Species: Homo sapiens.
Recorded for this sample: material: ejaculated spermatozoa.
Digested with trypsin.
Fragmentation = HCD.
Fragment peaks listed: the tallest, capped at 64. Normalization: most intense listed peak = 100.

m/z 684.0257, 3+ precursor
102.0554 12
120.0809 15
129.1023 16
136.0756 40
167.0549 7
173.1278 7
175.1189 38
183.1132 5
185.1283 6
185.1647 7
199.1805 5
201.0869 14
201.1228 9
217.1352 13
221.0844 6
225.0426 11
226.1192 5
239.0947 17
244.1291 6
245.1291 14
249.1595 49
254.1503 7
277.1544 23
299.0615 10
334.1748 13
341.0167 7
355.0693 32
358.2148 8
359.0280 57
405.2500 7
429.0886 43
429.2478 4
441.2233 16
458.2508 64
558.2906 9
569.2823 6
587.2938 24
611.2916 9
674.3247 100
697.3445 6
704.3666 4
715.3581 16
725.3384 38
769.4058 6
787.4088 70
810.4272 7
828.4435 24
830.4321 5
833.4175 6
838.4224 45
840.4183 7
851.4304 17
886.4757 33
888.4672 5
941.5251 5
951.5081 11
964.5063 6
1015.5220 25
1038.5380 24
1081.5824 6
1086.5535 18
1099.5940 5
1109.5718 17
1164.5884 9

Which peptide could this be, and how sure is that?
YLGVSSPFLAEVLSEPWR
Est. probability: 0.99

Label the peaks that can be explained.
175.1189 [y1+]; 458.2508 [y3+]; 587.2938 [y4+]; 674.3247 [y5+]; 787.4088 [y6+]; 886.4757 [y7+]; 1015.5220 [y8+]; 1086.5535 [y9+]; 277.1544 [b2+]; 334.1748 [b3+]; 704.3666 [b7+]; 851.4304 [b8+]; 964.5063 [b9+]; 1164.5884 [b11+]; 441.2233 [y3-NH3+]; 569.2823 [y4-H2O+]; 769.4058 [y6-H2O+]; 833.4175 [b8-H2O+]; 249.1595 [a2+]; 173.1278 [internal LS-CO]; 183.1132 [internal LS-H2O]; 185.1283 [internal LA]; 201.0869 [internal AE]; 201.1228 [internal LS]; 217.1352 [internal PF-CO]; 245.1291 [internal PF]; 358.2148 [internal PFL]; 429.2478 [internal PFLA]; 558.2906 [internal PFLAE]; 102.0554 [E immonium]; 120.0809 [F immonium]; 136.0756 [Y immonium]
Probable co-eluting peptide: DKELTGALIASLINC(+57.02)YIR [z=3] - 244.1291 [b2+]; 715.3581 [b7+]; 725.3384 [y5+]; 828.4435 [b8+]; 838.4224 [y6+]; 941.5251 [b9+]; 951.5081 [y7+]; 1038.5380 [y8+]; 1099.5940 [b11+]; 1109.5718 [y9+]